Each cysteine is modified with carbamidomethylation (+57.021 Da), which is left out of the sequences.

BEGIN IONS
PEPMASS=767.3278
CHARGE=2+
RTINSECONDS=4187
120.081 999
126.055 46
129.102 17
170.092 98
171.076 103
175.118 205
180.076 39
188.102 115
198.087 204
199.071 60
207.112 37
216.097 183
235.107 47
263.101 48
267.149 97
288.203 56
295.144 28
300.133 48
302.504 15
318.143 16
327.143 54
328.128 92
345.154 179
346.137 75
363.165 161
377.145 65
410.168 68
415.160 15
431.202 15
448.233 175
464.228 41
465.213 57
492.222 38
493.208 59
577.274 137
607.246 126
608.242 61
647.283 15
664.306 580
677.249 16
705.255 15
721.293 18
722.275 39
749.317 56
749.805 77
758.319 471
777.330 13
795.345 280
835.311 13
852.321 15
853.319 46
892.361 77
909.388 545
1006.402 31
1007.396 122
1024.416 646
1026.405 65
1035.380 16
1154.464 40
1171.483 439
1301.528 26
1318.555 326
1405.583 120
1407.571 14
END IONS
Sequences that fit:
* QSFFDNMSECIR	99%
Calculated monoisotopic mass: 1532.6388 Da | Error: +1.5 ppm | Intensity explained: 88% | Cleavages seen: 11 of 11 | Protein match: Uncharacterized protein (A0A7M7Q3P4) | Residues: 416-427 | Order taken from the database: none
Ion assignments:
ion	m/z
F immonium	120.081
y1	175.118
a2	188.102
b2-H2O	198.087
b2-NH3	199.071
int SF-CO	207.112
b2	216.097
int SF	235.107
int FD	263.101
int FF-CO	267.149
y2	288.203
int FF	295.144
b3-H2O	345.154
b3-NH3	346.137
b3	363.165
int FDN	377.145
int FFD	410.168
y3-NH3	431.202
y3	448.233
b4-H2O	492.222
b4-NH3	493.208
y4	577.274
b5-H2O	607.246
y5-NH3	647.283
y5	664.306
b6-H2O	721.293
b6-NH3	722.275
precursor-H2O^2+	758.319
y6-H2O	777.330
y6	795.345
b7-NH3	853.319
y7-NH3	892.361
y7	909.388
y8-H2O	1006.402
y8-NH3	1007.396
y8	1024.416
y9-NH3	1154.464
y9	1171.483
y10-NH3	1301.528
y10	1318.555
y11	1405.583

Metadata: Source organism: Nasonia vitripennis. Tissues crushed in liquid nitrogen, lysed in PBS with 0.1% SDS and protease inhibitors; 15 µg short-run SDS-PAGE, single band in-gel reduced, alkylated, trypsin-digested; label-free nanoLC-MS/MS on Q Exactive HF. The digesting enzyme was trypsin. Instrument | Q Exactive HF.